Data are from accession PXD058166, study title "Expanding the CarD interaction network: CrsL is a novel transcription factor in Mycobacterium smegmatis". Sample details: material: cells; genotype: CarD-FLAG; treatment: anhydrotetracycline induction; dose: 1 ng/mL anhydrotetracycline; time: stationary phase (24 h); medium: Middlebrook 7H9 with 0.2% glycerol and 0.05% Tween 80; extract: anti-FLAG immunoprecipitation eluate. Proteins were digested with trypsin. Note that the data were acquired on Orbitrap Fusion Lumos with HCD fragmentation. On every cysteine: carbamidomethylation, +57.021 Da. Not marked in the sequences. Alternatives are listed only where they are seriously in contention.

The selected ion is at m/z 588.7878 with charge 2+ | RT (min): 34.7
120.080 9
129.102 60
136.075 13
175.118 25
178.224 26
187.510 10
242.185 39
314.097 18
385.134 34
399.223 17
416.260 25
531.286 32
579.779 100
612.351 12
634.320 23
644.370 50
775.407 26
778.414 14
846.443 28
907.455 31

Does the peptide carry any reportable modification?
None.

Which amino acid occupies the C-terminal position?
R, arginine.

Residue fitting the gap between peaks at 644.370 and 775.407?
The observed gap, 131.037, agrees with the residue mass of methionine (M), 131.040.

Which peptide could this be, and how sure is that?
QSDAMLDGLAR - 0.99

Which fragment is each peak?
y_1+ (175.12) | y_4+ (416.26) | y_5+ (531.29) | y_6+ (644.37) | y_7+ (775.41) | y_8+ (846.44) | b_3-NH3+ (314.10) | b_4-NH3+ (385.13) | precursor-H2O++ (579.78) | int. LDGL (399.22)

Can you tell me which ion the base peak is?
The signal at m/z 579.779 corresponds to precursor-H2O++, namely the whole peptide after loss of water.

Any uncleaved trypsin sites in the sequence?
Zero missed sites.

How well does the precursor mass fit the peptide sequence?
m/z (calc) = 588.7875; error = +0.5 ppm.

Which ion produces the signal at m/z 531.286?
Assignment for m/z 531.286: y_5+, i.e. the last 5 residues (DGLAR), charge 1+.